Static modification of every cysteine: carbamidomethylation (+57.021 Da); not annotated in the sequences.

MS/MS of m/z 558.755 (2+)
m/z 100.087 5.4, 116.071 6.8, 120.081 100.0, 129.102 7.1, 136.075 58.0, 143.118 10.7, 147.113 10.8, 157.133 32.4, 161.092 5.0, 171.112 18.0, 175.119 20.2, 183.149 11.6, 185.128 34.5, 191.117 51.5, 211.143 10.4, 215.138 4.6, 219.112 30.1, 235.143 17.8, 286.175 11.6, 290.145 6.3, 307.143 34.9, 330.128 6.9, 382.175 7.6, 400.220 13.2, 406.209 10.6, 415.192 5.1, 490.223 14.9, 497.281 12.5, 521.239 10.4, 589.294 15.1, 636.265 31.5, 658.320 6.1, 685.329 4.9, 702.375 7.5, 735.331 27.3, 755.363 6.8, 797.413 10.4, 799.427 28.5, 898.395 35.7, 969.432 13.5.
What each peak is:
147.113 y1 +K
307.143 y2 +C
406.209 y3 +V
521.239 y4 +D
636.265 y5 +D
735.331 y6 +V
898.395 y7 +Y
969.432 y8 +A
219.112 b2 +FA
382.175 b3 +Y
129.102 y1-H2O
191.117 a2
330.128 int(VDD)
120.081 immonium F
136.075 immonium Y
Best candidate: FAYVDDVCK (very strong)
Molecular formula: C50H73N11O16S; Calculated mass: 1115.4957 Da; Backbone bonds with an ion: 8 of 8; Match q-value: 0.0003; Protein: Uncharacterized protein (AXG93_4888s1070, A0A176VH96); Protein's organism: Marchantia polymorpha; Precursor neutral mass: 1115.495 Da

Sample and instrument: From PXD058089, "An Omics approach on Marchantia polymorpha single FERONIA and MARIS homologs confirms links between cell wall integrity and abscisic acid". The sample analysed here came from Marchantia polymorpha. Conditions of this sample: run type: fraction series; material: thallus with rhizoids; pooled conditions: Tak-1, Tak-2, Mpfer-1, Mpmri-1; extract: strong cation exchange fractionation; fraction: SCX fraction 5. enzyme=trypsin. Note that the data were acquired on Q Exactive Plus with HCD fragmentation.